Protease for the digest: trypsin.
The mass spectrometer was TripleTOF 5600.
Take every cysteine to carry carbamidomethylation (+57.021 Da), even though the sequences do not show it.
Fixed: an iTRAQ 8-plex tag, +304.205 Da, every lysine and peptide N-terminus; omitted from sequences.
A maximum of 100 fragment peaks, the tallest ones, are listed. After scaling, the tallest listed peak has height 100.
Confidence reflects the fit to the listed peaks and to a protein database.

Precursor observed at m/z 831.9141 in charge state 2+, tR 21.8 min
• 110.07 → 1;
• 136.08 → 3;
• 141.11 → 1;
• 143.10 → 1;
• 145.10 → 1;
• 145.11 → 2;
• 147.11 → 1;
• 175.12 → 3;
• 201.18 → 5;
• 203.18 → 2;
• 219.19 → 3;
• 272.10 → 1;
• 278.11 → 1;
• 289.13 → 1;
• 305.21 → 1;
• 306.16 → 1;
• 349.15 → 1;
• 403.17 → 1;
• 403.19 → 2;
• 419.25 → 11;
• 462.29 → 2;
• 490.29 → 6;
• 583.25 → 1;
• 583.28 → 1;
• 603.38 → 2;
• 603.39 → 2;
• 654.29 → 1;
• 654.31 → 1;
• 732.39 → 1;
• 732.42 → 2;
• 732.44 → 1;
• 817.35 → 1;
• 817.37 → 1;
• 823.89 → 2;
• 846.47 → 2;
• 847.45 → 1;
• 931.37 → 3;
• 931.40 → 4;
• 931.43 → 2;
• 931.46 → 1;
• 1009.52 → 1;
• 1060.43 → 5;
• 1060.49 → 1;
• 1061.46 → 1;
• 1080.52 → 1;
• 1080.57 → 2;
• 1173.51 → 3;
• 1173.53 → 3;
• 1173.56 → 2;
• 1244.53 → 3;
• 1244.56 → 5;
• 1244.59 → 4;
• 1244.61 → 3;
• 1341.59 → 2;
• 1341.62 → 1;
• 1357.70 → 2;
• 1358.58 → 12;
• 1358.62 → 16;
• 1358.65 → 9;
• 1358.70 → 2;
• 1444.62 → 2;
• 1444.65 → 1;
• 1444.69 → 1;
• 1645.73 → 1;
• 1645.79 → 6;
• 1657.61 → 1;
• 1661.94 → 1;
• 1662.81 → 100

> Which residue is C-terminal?
R, that is, arginine.

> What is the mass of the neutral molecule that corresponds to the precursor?
1661.814 Da, i.e. (m/z − 1.00728) × 2.

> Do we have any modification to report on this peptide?
Nope.

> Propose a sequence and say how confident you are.
NALENYAYNMR (prob. 99%)

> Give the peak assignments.
175.12 y1, 306.16 y2, 583.28 y4, 654.31 y5, 817.37 y6, 931.40 y7, 1060.43 y8, 1173.53 y9, 1244.56 y10, 419.25 b1, 490.29 b2, 603.38 b3, 732.42 b4, 846.47 b5, 1009.52 b6, 1080.57 b7, 289.13 y2-17, 403.17 y3-17, 462.29 a2, 1662.81 precursor, 349.15 int. NYA, 136.08 Imm-Y

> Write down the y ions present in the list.
y1, y2, y4, y5, y6, y7, y8, y9 and y10.

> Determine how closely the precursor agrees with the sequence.
By calculation the m/z is 831.9142, which means an error of -0.1 ppm.